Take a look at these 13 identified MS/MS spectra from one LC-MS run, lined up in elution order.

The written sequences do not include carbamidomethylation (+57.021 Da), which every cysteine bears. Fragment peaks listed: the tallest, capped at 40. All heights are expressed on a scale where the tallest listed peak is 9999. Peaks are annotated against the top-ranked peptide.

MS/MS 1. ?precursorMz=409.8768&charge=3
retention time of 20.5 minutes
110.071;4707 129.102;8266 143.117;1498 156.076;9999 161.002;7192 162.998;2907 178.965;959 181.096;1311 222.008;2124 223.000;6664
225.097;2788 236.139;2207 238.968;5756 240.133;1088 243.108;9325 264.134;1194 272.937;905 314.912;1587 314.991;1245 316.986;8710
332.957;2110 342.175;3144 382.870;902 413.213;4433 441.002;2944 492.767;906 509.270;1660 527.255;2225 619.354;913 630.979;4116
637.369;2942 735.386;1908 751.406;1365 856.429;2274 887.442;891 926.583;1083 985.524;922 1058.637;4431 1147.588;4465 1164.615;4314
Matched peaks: y1 +H 156.076, y2 +S 243.108, y3 +V 342.175, y4 +A 413.213, y5 +N 527.255, y5^2 264.134, y2-H2O 225.097, b2-CH4SO 181.096, b5-CH4SO 509.270, b7-CH4SO 751.406, imm H 110.071
Best candidate: M[Oxidation]PKAEKNAVSH
Estimated probability: 0.99
Chemical formula: C51H86N16O17S
Calculated mass: 1226.6078 Da
Bonds covered: 5 of 10
Measured neutral mass: 1226.609 Da

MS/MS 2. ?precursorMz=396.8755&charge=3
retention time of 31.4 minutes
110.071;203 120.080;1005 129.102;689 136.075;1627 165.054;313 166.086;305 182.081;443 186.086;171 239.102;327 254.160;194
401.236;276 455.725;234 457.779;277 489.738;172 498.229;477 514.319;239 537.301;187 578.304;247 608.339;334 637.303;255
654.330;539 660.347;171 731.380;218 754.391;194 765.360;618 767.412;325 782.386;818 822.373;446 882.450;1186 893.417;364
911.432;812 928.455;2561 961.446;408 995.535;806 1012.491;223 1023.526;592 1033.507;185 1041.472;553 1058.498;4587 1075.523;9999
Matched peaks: y1 +F 166.086, y4 +RQQ 578.304, y6 +ED 822.373, y7^2 +R 489.738, y8 +P 1075.523, b6 767.412, b8 +QQ 1023.526, y7-NH3 961.446, y8-NH3 1058.498, a8 995.535, int. PR 254.160, int. PRED 498.229, int. PREDR 654.330, int. PREDRQ 782.386, imm F 120.080
Best candidate: IPREDRQQF
Estimated probability: 0.99
Chemical formula: C51H81N17O16
Calculated mass: 1187.6047 Da
Bonds covered: 6 of 8
Measured neutral mass: 1187.605 Da

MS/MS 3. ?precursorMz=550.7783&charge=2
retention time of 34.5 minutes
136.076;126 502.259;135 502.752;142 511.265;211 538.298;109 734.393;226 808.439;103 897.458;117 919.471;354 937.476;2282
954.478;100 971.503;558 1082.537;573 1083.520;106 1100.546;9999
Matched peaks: y4 538.298, y8 971.503, b8 919.471, y6-NH3 734.393, y7-NH3 897.458, y8-NH3 954.478, precursor 1100.546, imm Y 136.076
Best candidate: EGYGRSLRY
Estimated probability: 0.90
Chemical formula: C48H73N15O15
Calculated mass: 1099.5411 Da
Bonds covered: 3 of 8
Measured neutral mass: 1099.542 Da

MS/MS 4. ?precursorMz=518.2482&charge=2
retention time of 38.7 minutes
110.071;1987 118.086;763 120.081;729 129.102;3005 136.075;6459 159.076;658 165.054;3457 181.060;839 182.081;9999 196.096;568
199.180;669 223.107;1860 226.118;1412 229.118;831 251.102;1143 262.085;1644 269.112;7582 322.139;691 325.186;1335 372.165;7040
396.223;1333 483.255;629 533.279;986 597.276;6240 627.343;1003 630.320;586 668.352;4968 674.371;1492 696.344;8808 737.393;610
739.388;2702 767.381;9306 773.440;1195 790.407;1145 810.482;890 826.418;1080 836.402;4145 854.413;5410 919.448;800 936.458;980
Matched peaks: y1 +Y 182.081, y2 +S 269.112, b3 +YAH 372.165, b5 +PQ 597.276, b6 +V 696.344, b7 +A 767.381, b8 +S 854.413, y2-H2O 251.102, y3-H2O 322.139, b8-H2O 836.402, a6 668.352, a7 739.388, a8 826.418, int. AS 159.076, int. PQ 226.118, int. PQV 325.186, int. PQVA 396.223, int. PQVAS 483.255, imm H 110.071, imm Y 136.075
Best candidate: YAHPQVASY
Estimated probability: 0.99
Chemical formula: C48H66N12O14
Calculated mass: 1034.4821 Da
Bonds covered: 5 of 8
Measured neutral mass: 1034.482 Da

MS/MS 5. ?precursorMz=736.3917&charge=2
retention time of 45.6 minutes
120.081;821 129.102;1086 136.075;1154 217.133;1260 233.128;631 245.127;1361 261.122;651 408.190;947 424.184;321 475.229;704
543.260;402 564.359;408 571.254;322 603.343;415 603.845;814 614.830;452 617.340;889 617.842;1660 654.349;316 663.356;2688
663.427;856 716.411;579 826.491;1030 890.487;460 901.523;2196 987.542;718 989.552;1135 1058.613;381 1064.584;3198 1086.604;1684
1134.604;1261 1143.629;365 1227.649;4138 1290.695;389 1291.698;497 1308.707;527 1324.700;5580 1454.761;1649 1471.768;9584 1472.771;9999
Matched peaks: y4 475.229, y6 +KL 716.411, y8 +GK 901.523, y9 +Y 1064.584, y10 +Y 1227.649, y11 +P 1324.700, b2 +FP 245.127, b3 +Y 408.190, b4 +Y 571.254, b9 1134.604, b10^2 +V 617.340, b11 +G 1290.695, a2 217.133, a4 543.260, precursor 1471.768, int. PYY 424.184, imm F 120.081, imm Y 136.075, b11 iso1 1291.698, precursor iso1 1472.771
Best candidate: FPYYGKKLHVGY
Estimated probability: 0.99
Chemical formula: C74H102N16O16
Calculated mass: 1470.7660 Da
Bonds covered: 9 of 11
Measured neutral mass: 1470.769 Da

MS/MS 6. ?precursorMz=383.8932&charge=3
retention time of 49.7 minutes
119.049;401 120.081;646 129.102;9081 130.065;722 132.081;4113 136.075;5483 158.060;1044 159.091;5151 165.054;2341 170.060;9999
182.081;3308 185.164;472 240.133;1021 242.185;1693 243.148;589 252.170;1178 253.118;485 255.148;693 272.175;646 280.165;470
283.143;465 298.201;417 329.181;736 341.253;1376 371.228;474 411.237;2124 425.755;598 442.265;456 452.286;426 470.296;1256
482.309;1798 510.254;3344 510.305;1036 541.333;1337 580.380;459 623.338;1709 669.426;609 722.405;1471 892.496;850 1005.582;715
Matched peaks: y1 +Y 182.081, y2 +A 253.118, y4 +KE 510.254, y5 +I 623.338, y6 +V 722.405, y7^2 +K 425.755, b3-NH3 411.237, b4-NH3 510.305, a2 272.175, int. KEA 329.181, int. LKV 341.253, int. IKE 371.228, int. IKEA 442.265, int. VIKE 470.296, imm Y 136.075, imm W 159.091
Best candidate: WLKVIKEAY
Estimated probability: 0.99
Chemical formula: C57H88N12O13
Calculated mass: 1148.6594 Da
Bonds covered: 6 of 8
Measured neutral mass: 1148.658 Da

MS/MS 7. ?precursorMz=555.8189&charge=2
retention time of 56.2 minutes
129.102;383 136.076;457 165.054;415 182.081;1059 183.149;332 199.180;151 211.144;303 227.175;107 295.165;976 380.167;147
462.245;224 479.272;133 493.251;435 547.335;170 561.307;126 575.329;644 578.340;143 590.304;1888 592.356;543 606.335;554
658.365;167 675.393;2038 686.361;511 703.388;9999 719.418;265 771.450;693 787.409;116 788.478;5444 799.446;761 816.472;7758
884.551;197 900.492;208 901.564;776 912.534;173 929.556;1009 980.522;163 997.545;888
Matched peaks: y1 +Y 182.081, y2 +I 295.165, y6 787.409, y7 +I 900.492, y8 +P 997.545, b2 +LP 211.144, b5 +INH 575.329, b6 +Q 703.388, b7 +I 816.472, b8 +I 929.556, y8-NH3 980.522, b6-NH3 686.361, b7-NH3 799.446, b8-NH3 912.534, a2 183.149, a5 547.335, a6 675.393, a7 788.478, a8 901.564, int. II-CO 199.180, int. II 227.175, int. NHQ 380.167, int. PINH 462.245, int. INHQ 493.251, int. PINHQ 590.304, imm Y 136.076
Best candidate: LPINHQIIY
Estimated probability: 0.95
Chemical formula: C53H83N13O13
Calculated mass: 1109.6233 Da
Bonds covered: 7 of 8
Measured neutral mass: 1109.623 Da

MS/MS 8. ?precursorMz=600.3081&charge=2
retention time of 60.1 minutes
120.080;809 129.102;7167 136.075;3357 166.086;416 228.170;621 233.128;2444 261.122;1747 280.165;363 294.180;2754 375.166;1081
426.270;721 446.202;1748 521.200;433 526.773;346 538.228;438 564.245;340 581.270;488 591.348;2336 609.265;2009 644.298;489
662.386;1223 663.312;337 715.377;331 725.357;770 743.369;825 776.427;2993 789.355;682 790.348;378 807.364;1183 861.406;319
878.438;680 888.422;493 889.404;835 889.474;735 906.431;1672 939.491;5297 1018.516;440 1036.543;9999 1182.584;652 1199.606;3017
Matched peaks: y1 +F 166.086, y2 +K 294.180, y5 +PTV 591.348, y6 +A 662.386, y7 +N 776.427, y8 +Y 939.491, y9 +P 1036.543, b2 +YP 261.122, b4 +YN 538.228, b5 +A 609.265, b7 +PT 807.364, b8 +V 906.431, b4-NH3 521.200, b7-H2O 789.355, b8-H2O 888.422, b8-NH3 889.404, a2 233.128, a5 581.270, a8 878.438, precursor 1199.606, int. VK 228.170, int. PYN 375.166, int. PTVK 426.270, int. PYNA 446.202, int. PYNAPT 644.298, imm F 120.080, imm Y 136.075
Best candidate: YPYNAPTVKF
Estimated probability: 0.99
Chemical formula: C59H82N12O15
Calculated mass: 1198.6023 Da
Bonds covered: 8 of 9
Measured neutral mass: 1198.602 Da

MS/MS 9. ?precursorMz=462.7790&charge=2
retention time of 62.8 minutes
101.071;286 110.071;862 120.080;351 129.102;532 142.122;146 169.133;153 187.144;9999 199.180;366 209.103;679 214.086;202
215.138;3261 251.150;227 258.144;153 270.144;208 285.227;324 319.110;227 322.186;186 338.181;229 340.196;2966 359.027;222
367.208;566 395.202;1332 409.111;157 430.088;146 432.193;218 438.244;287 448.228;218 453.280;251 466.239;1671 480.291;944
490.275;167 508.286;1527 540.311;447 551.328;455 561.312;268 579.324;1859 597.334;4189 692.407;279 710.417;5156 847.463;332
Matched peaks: y3 +HAL 340.196, y4 +I 453.280, y5 +S 540.311, y6 +G 597.334, y7 +I 710.417, b2 +TL 215.138, y3-H2O 322.186, y6-H2O 579.324, y7-H2O 692.407, a2 187.144, int. HA 209.103, int. IH 251.150, int. IGS 258.144, int. SIH 338.181, int. GSIH 395.202, imm H 110.071
Best candidate: TLIGSIHAL
Estimated probability: 0.99
Chemical formula: C42H73N11O12
Calculated mass: 923.5440 Da
Bonds covered: 5 of 8
Measured neutral mass: 923.543 Da

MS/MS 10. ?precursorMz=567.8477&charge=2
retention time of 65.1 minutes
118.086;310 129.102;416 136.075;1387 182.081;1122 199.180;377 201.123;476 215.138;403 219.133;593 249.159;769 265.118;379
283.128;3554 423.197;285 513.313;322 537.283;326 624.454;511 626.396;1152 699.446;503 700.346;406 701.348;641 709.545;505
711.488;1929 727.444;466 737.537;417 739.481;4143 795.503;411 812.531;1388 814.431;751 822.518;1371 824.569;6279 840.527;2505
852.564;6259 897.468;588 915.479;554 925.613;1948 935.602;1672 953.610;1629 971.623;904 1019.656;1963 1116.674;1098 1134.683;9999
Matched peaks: y1 +Y 182.081, y2 +T 283.128, y8 1019.656, b4 513.313, b5 +I 626.396, b6 +L 739.481, b7 +I 852.564, b8 +T 953.610, y2-H2O 265.118, b8-H2O 935.602, a2 201.123, a6 711.488, a7 824.569, a8 925.613, precursor 1134.683, imm Y 136.075
Best candidate: DLRKILITY
Estimated probability: 0.99
Chemical formula: C53H91N13O14
Calculated mass: 1133.6808 Da
Bonds covered: 6 of 8
Measured neutral mass: 1133.681 Da

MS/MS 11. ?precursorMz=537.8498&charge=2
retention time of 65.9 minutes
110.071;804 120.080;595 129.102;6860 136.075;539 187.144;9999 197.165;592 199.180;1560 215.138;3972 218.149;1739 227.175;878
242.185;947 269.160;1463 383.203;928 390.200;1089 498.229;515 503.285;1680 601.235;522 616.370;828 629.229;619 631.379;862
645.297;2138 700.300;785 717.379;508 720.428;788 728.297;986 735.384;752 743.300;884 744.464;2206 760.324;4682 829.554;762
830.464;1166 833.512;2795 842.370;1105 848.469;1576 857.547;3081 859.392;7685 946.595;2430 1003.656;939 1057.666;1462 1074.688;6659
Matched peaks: y2 +KA 218.149, y6 720.428, y7 +I 833.512, y8 +L 946.595, b2 +KL 242.185, b5 +IEF 631.379, b6 +L 744.464, b7 +L 857.547, a7 829.554, precursor 1074.688, imm F 120.080
Best candidate: KLIEFLLKA
Estimated probability: 0.99
Chemical formula: C53H91N11O12
Calculated mass: 1073.6849 Da
Bonds covered: 6 of 8
Measured neutral mass: 1073.685 Da
Probable second peptide in the scan: TLVDFDNHL, charge 2, m/z 537.27; its peaks: b2 215.138, y2 269.160, y3 383.203, y4 498.229, y5 645.297, y6 760.324, y7 859.392

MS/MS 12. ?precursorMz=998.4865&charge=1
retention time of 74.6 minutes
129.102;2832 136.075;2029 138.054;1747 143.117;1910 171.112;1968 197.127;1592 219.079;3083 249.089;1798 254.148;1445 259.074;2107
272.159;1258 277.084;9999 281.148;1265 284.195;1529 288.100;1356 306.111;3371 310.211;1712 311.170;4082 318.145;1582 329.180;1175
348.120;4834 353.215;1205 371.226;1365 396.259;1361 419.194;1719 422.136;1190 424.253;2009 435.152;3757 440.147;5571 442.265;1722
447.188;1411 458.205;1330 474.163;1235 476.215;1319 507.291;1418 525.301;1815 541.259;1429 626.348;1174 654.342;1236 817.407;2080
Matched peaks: y2 +YV 281.148, b2 +GL 171.112, b3 +L 284.195, b4 +S 371.226, b5 +A 442.265, b4-H2O 353.215, b5-H2O 424.253, b6-CH4SO 525.301, b7-CH4SO 654.342, b8-CH4SO 817.407, a2 143.117, imm Y 136.075
Best candidate: GLLSAM[Oxidation]EYV
Estimated probability: 0.98
Chemical formula: C44H71N9O15S
Calculated mass: 997.4790 Da
Bonds covered: 5 of 8
Measured neutral mass: 997.479 Da

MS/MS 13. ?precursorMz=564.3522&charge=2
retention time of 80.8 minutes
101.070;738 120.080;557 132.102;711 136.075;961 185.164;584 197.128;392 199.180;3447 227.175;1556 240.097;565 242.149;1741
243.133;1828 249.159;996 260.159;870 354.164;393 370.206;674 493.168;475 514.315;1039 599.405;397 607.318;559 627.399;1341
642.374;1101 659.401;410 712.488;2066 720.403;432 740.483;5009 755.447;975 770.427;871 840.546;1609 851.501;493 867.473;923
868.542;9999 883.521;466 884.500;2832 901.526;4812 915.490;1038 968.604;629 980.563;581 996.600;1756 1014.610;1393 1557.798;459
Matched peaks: y1 +L 132.102, y2 +Q 260.159, y7 901.526, y8 +L 1014.610, b2 +LL 227.175, b4 +MR 514.315, b5 +L 627.399, b6 +L 740.483, b7 +Q 868.542, b8 +Q 996.600, y2-H2O 242.149, y2-NH3 243.133, y3-H2O 370.206, y7-NH3 884.500, a2 199.180, a5 599.405, a6 712.488, a7 840.546, a8 968.604, imm Q 101.070
Best candidate: LLMRLLQQL
Estimated probability: 0.99
Chemical formula: C51H94N14O12S
Calculated mass: 1126.6896 Da
Bonds covered: 7 of 8
Measured neutral mass: 1126.690 Da

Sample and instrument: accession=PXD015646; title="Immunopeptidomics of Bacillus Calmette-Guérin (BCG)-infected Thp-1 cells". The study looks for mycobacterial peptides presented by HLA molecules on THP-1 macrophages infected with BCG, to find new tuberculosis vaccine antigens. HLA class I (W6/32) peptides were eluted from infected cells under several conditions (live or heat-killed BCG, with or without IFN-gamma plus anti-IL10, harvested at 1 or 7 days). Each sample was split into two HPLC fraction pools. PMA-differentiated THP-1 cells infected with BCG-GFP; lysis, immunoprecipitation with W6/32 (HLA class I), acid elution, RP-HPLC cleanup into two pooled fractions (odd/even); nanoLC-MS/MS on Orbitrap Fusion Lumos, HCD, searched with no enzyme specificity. The sample: organism: Homo sapiens infected with Mycobacterium bovis BCG; strain: THP-1; material: macrophage-like cells (PMA-differentiated); treatment: infection with BCG-GFP; extract: HLA class I-bound peptides (W6/32 immunoprecipitation); fraction: pooled even HPLC fractions. The peptides under study were measured in the absence of a protease digestion step. These spectra were measured on Orbitrap Fusion Lumos.